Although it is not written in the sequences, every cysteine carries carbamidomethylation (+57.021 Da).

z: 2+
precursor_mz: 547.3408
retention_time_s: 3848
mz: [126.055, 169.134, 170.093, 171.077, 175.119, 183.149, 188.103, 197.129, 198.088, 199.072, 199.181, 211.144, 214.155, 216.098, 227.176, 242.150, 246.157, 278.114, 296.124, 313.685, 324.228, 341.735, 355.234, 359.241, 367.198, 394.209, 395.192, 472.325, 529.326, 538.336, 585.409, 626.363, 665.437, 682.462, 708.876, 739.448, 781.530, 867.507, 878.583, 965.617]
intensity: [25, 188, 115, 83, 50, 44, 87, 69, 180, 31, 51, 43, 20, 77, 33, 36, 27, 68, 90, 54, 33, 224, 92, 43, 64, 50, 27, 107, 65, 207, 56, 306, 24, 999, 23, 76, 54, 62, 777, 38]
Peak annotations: [(175.119, "y1"), (246.157, "y2"), (359.241, "y3"), (472.325, "y4"), (585.409, "y5"), (682.462, "y6"), (341.735, "y6^2"), (781.530, "y7"), (878.583, "y8"), (965.617, "y9"), (216.098, "b2"), (665.437, "y6-17"), (198.088, "b2-18"), (199.072, "b2-17"), (296.124, "b3-17"), (394.209, "b4-18"), (395.192, "b4-17"), (188.103, "a2"), (538.336, "p-18^2"), (169.134, "internal PV-28"), (183.149, "internal PL-28"), (197.129, "internal PV"), (199.181, "internal LL-28"), (211.144, "internal PL"), (227.176, "internal LL"), (324.228, "internal PLL")]
Peptide: QSPVPLLIAR (0.99)
Modified residues: none
Chemical formula: C50H88N14O13
Explained intensity: 77%
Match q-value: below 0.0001
Order not shown by the fragments: none

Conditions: Organism of origin: Moorella thermoacetica ATCC 39073. Sample details: strain: ATCC 39073. Proteins were digested with trypsin. These are HCD spectra acquired on Orbitrap Fusion Lumos.